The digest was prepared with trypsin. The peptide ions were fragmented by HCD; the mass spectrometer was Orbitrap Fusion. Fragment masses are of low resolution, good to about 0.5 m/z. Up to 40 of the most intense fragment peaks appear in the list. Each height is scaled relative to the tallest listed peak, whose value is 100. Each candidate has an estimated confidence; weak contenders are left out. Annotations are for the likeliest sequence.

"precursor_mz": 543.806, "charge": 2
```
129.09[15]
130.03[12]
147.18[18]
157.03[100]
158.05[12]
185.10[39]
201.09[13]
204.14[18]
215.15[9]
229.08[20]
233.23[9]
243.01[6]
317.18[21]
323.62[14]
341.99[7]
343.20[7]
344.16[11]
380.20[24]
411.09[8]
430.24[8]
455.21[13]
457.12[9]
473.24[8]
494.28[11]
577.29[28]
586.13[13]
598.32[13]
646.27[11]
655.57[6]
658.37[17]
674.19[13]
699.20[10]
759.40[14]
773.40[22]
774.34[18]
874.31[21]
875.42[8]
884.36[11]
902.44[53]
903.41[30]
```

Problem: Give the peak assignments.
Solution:
157.03,a2+
902.44,y8+
185.10,b2+
903.41,y8+ isotope
773.40,y7+
317.18,y3+
147.18,y1+
204.14,y2+
658.37,y6+
129.09,y1-H2O+
430.24,y4+
411.09,b4-H2O+

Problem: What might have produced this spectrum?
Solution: ALEDLDLLGK (confidence 0.95)

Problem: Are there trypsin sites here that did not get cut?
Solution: No missed cleavages.